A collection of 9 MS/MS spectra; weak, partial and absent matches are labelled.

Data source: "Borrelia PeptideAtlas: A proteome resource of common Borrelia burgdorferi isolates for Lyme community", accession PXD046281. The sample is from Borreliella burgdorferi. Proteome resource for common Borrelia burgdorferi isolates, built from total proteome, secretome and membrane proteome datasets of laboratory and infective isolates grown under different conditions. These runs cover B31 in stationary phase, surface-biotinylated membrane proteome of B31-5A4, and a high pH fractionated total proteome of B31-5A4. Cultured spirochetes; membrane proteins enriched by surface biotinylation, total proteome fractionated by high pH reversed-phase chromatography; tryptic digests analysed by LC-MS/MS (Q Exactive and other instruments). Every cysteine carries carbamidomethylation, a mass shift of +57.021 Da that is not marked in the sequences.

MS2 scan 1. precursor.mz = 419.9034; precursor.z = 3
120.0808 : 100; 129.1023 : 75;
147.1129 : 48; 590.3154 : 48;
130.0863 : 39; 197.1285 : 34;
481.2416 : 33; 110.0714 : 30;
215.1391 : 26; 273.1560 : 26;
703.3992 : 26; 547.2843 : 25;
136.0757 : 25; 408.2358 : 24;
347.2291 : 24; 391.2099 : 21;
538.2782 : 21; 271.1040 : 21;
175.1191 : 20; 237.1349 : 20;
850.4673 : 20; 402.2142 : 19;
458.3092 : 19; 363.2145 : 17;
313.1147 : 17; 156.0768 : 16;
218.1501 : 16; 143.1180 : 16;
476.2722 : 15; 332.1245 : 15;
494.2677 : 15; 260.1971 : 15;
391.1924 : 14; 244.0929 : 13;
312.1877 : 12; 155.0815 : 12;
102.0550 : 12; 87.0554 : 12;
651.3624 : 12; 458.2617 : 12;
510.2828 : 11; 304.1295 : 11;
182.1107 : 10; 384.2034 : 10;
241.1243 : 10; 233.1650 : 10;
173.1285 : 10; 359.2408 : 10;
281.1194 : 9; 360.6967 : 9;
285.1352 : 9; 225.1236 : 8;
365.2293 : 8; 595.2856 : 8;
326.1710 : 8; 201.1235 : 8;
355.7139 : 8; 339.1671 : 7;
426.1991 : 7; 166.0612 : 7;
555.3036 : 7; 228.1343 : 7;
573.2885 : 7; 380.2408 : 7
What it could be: none found

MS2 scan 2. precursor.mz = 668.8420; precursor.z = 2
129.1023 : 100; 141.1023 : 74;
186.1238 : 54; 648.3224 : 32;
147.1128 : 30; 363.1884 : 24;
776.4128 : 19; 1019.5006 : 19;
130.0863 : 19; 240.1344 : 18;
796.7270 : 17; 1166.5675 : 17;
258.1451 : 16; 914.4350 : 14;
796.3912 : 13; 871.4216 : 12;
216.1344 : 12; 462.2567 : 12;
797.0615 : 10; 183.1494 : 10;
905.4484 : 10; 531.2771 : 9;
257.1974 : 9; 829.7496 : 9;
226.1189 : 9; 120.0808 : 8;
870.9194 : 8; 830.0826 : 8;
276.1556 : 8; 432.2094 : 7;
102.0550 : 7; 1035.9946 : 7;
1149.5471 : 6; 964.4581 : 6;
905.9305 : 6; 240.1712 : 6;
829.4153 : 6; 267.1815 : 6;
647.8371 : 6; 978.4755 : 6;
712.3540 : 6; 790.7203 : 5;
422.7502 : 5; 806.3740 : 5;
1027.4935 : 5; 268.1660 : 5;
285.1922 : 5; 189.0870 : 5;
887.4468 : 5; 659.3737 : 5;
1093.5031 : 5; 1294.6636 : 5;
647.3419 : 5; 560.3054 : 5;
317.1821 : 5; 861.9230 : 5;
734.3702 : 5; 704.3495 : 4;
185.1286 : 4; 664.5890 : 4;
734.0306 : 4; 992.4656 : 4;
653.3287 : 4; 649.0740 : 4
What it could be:
1. (ac)-KFNEKGEVSEK (prob. 0.99)
PTMs: acetylation on the N-terminus; Elemental formula: C58H93N15O21; Intensity explained: 42%; Order taken from the database: G6-E7
Marked peaks: y1-H2O = 129.1023 | y6 = 648.3224 | y1 = 147.1128 | y3 = 363.1884 | y7 = 776.4128 | y9 = 1019.5006 | y1-NH3 = 130.0863 | y10 = 1166.5675 | y2-H2O = 258.1451 | y4 = 462.2567 | y8 = 905.4484 | imm F = 120.0808 | y2 = 276.1556 | imm E = 102.0550 | y10-NH3 = 1149.5471 | y8-H2O = 887.4468

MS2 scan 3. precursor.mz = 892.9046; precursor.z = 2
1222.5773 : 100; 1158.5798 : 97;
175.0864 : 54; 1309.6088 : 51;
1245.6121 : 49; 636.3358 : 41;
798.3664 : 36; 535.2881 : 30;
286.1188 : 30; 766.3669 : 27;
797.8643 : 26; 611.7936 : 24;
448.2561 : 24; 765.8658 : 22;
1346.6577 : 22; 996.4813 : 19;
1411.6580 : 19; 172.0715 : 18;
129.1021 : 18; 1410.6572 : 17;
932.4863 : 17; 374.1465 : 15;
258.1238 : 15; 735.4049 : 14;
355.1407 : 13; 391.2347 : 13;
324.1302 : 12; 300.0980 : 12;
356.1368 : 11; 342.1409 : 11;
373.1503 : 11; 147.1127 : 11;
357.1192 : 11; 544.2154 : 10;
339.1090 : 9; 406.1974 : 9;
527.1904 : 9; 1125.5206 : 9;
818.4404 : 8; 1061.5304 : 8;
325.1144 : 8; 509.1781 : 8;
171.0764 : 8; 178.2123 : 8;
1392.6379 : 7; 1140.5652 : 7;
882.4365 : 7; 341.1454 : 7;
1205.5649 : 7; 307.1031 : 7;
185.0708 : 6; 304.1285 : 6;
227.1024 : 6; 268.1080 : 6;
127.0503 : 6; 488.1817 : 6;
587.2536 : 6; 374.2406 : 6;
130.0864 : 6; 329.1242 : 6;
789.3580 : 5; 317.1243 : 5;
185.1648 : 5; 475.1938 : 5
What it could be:
1. GNW(ox)TSPENM(ox)VTSGPFK as its M+1 isotope (prob. 0.99)
PTMs: oxidation on W3 and oxidation on M9; Elemental formula: C77H114N20O27S; Intensity explained: 73%; Order taken from the database: G1-N2, P14-F15
Marked peaks: y11 = 1222.5773 | y11-CH4SO = 1158.5798 | y12 = 1309.6088 | y12-CH4SO = 1245.6121 | y6 = 636.3358 | y14-H2O²⁺ M+1 = 798.3664 | y5 = 535.2881 | internal W(ox)T-H2O = 286.1188 | y14-H2O²⁺ = 797.8643 | y11²⁺ = 611.7936 | y4 = 448.2561 | y13-CH4SO = 1346.6577 | y9 = 996.4813 | y13 M+1 = 1411.6580 | b2 = 172.0715 | y1-H2O = 129.1021 | y13 = 1410.6572 | y9-CH4SO = 932.4863 | b3 = 374.1465 | y7 = 735.4049 | y3 = 391.2347 | b3-H2O = 356.1368 | y1 = 147.1127 | b3-NH3 = 357.1192 | b5-H2O = 544.2154 | y10 = 1125.5206 | y8-CH4SO = 818.4404 | y10-CH4SO = 1061.5304 | y13-H2O = 1392.6379 | y8 = 882.4365 | internal PEN = 341.1454 | internal W(ox)T = 304.1285 | internal PE = 227.1024 | internal PENM(ox) = 488.1817 | internal PENM(ox)V = 587.2536 | y1-NH3 = 130.0864 | internal NW(ox) = 317.1243 | b4 = 475.1938

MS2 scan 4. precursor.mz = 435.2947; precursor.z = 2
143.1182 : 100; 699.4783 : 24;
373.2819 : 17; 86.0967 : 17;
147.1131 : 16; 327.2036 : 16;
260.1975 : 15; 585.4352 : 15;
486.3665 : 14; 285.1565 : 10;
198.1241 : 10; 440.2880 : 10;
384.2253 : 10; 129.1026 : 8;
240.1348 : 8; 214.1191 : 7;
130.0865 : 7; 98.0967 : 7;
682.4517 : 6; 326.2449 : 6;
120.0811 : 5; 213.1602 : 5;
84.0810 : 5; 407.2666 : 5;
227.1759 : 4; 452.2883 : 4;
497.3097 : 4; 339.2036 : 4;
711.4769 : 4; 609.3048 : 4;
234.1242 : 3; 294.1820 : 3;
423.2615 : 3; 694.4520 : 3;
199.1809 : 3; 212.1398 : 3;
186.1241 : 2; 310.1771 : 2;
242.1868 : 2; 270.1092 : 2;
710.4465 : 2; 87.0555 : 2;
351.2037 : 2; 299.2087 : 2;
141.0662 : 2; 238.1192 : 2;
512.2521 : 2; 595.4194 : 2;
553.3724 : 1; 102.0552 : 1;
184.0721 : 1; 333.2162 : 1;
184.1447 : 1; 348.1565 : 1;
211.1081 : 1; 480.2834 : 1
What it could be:
1. (ac)-KVNLLLK (prob. 0.80)
2. (ac)-KNVLLLK (prob. 0.15)
The order of two neighbouring residues is in doubt.
Marked peaks for the first candidate: a1 = 143.1182 | y6 = 699.4783 | y3 = 373.2819 | imm L/I = 86.0967 | y1 = 147.1131 | internal VNL = 327.2036 | y2 = 260.1975 | y4 = 486.3665 | internal VNLL = 440.2880 | b3 = 384.2253 | y1-H2O = 129.1026 | internal VN = 214.1191 | y1-NH3 = 130.0865 | y6-NH3 = 682.4517 | imm K-NH3 = 84.0810 | internal LL = 227.1759 | b4 = 497.3097 | internal LL-CO = 199.1809 | internal VN-CO = 186.1241 | a2 = 242.1868 | imm N = 87.0555 | b4-NH3 = 480.2834

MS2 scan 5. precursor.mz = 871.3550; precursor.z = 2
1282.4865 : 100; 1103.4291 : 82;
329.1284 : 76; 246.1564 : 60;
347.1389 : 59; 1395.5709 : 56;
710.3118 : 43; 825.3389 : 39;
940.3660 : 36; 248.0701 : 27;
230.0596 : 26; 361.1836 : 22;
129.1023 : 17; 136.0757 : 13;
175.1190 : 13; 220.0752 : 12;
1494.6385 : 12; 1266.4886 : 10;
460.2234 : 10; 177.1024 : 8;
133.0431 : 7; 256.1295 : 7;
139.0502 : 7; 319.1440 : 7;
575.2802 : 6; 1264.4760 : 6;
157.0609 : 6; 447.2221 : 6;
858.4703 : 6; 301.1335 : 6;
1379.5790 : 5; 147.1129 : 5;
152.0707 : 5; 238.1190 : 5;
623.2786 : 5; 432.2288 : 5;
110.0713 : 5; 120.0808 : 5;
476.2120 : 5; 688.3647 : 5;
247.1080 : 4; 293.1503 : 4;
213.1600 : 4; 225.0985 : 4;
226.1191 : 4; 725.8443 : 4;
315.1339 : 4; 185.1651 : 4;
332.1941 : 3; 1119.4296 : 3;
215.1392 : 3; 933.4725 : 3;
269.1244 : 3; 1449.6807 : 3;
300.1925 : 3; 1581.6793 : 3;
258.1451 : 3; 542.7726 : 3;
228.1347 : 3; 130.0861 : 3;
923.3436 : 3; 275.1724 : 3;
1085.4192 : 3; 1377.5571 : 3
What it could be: none found

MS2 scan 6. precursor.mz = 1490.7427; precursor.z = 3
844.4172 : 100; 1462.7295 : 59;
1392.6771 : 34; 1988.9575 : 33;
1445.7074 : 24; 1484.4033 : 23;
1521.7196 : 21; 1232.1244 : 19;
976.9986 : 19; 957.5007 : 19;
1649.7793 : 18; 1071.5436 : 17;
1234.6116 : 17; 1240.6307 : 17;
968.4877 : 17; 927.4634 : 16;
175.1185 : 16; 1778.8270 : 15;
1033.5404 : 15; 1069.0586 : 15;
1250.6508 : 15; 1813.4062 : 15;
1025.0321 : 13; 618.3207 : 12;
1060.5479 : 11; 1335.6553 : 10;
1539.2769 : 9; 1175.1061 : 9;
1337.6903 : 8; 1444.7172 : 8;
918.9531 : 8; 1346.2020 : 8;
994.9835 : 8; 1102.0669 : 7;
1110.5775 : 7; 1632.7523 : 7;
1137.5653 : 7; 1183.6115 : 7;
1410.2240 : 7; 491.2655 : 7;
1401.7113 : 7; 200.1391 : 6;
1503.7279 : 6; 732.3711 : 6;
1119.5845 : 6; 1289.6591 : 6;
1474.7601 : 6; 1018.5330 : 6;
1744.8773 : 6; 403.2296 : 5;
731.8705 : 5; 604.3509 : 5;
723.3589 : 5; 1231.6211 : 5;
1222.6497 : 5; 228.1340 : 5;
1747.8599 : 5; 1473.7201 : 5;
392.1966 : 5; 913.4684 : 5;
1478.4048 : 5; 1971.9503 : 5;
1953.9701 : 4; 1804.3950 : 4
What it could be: no confident match

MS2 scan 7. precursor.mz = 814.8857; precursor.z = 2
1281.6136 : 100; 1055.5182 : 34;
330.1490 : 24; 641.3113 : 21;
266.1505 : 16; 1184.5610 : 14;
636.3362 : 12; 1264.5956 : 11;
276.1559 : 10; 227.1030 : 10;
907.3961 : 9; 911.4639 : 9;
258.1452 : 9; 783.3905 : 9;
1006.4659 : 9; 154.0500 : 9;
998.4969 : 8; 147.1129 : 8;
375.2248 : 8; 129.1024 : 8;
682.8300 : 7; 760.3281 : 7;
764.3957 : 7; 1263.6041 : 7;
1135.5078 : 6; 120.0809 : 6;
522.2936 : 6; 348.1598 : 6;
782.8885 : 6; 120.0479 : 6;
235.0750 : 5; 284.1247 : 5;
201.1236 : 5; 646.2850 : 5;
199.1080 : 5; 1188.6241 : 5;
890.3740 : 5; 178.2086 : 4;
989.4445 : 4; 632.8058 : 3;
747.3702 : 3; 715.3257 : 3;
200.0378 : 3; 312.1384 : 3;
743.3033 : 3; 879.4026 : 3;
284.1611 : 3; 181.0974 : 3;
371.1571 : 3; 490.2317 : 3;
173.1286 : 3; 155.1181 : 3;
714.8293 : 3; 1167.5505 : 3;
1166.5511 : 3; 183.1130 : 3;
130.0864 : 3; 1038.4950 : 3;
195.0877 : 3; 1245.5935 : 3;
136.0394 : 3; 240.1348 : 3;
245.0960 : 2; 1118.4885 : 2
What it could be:
1. ISM(ox)PEGSFQNFVEK (prob. 0.99)
PTMs: oxidation on M3; Elemental formula: C72H109N17O24S; Intensity explained: 78%; Order taken from the database: I1-S2
Marked peaks: y11 = 1281.6136 | y9 = 1055.5182 | b3-H2O = 330.1490 | y11²⁺ = 641.3113 | y10 = 1184.5610 | y5 = 636.3362 | y11-NH3 = 1264.5956 | y2 = 276.1559 | internal PE = 227.1030 | y7 = 911.4639 | y2-H2O = 258.1452 | p-CH4SO²⁺ M+1 = 783.3905 | y8 = 998.4969 | y1 = 147.1129 | y3 = 375.2248 | y1-H2O = 129.1024 | y12-CH4SO²⁺ = 682.8300 | y6 = 764.3957 | y11-H2O = 1263.6041 | imm F = 120.0809 | y4 = 522.2936 | b3 = 348.1598 | p-CH4SO²⁺ = 782.8885 | internal SM(ox) = 235.0750 | internal PEG = 284.1247 | b2 = 201.1236 | internal PEGSFQ = 646.2850 | internal PE-CO = 199.1080 | y6-NH3 = 747.3702 | y12²⁺ M+1 = 715.3257 | b3-CH4SO = 284.1611 | internal PEGS = 371.1571 | internal NFVE = 490.2317 | a2 = 173.1286 | y12²⁺ = 714.8293 | y10-H2O M+1 = 1167.5505 | y10-H2O = 1166.5511 | b2-H2O = 183.1130 | y1-NH3 = 130.0864 | y9-NH3 = 1038.4950 | internal M(ox)P = 245.0960

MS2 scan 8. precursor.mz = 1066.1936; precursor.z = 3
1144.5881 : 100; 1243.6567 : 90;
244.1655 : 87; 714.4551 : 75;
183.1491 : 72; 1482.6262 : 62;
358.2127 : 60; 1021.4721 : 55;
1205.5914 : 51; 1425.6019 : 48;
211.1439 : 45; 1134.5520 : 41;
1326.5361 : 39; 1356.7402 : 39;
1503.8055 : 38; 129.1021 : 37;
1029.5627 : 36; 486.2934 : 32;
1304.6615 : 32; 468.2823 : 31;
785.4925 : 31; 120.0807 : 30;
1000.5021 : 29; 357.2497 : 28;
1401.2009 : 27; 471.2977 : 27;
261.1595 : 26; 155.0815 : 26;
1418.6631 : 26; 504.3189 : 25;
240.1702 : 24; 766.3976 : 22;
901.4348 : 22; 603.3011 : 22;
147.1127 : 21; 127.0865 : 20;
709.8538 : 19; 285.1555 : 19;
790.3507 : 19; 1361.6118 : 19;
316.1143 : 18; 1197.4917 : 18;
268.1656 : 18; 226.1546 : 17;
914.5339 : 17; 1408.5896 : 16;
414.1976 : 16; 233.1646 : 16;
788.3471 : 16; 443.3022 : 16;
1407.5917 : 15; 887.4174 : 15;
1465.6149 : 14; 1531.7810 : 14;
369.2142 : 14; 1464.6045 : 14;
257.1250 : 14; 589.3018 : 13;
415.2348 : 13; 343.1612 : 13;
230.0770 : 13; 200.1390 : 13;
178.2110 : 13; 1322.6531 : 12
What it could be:
1. KM(ox)VTEW(ox)GM(ox)GEEVGPIFLVDDEAPIFLPK as its M+1 isotope (prob. 0.99)
PTMs: oxidation on M2, oxidation on W6 and oxidation on M8; Elemental formula: C146H223N31O45S2; Intensity explained: 66%; Order taken from the database: K1-E10, P14-I15, P23-I24
Marked peaks: y10 = 1144.5881 | y11 = 1243.6567 | y2 = 244.1655 | y6 = 714.4551 | internal PI-CO = 183.1491 | b13 = 1482.6262 | internal PIF = 358.2127 | b12 = 1425.6019 | internal PI = 211.1439 | b11 = 1326.5361 | y12 = 1356.7402 | y13 = 1503.8055 | y1-H2O = 129.1021 | y9 = 1029.5627 | y7 = 785.4925 | imm F = 120.0807 | y3 = 357.2497 | internal PIFL = 471.2977 | internal IF = 261.1595 | internal GP = 155.0815 | y4 = 504.3189 | y1 = 147.1127 | internal GP-CO = 127.0865 | b12-CH4SO = 1361.6118 | internal GEE = 316.1143 | b10 = 1197.4917 | internal GPI = 268.1656 | y2-H2O = 226.1546 | y8 = 914.5339 | b12-H2O M+1 = 1408.5896 | internal IF-CO = 233.1646 | b12-H2O = 1407.5917 | b13-H2O M+1 = 1465.6149 | b13-H2O = 1464.6045 | internal GPIF = 415.2348

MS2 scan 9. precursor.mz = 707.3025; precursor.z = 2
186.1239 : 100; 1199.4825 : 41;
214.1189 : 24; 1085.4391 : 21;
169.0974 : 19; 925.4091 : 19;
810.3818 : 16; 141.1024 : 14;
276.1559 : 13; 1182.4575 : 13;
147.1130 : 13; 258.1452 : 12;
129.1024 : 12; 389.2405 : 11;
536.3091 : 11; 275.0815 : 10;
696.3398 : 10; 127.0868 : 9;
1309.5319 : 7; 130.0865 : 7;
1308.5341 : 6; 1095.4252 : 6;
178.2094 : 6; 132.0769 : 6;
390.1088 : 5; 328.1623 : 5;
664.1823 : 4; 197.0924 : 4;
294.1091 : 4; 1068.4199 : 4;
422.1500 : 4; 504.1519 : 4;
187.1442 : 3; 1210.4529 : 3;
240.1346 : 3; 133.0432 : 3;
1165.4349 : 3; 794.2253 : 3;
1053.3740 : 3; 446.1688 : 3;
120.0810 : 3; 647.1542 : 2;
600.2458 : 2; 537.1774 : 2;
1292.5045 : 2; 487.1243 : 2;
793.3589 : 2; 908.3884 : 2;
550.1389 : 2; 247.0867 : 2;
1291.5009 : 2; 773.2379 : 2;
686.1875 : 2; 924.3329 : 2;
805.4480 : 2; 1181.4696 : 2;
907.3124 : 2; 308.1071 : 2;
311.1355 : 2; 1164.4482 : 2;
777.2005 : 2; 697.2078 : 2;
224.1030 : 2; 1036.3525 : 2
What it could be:
1. NVNCDNCFLEK as its M+1 isotope (prob. 0.99)
PTMs: only the fixed ones; Elemental formula: C57H89N17O21S2; Intensity explained: 75%; Order taken from the database: N1-V2
Marked peaks: a2 = 186.1239 | y9 = 1199.4825 | b2 = 214.1189 | y8 = 1085.4391 | y7 = 925.4091 | y6 = 810.3818 | y2 = 276.1559 | y9-NH3 = 1182.4575 | y1 = 147.1130 | y2-H2O = 258.1452 | y1-H2O = 129.1024 | y3 = 389.2405 | y4 = 536.3091 | internal NC = 275.0815 | y5 = 696.3398 | y1-NH3 = 130.0865 | internal NCD = 390.1088 | b3 = 328.1623 | b2-NH3 = 197.0924 | y8-NH3 = 1068.4199 | internal NCF = 422.1500 | internal NCDN = 504.1519 | imm C(cam) = 133.0432 | imm F = 120.0810 | y9²⁺ = 600.2458 | internal DNCF = 537.1774 | y6-NH3 = 793.3589 | y7-NH3 = 908.3884 | internal CDNC = 550.1389 | internal NC-CO = 247.0867 | y9-H2O = 1181.4696 | internal CF = 308.1071 | b3-NH3 = 311.1355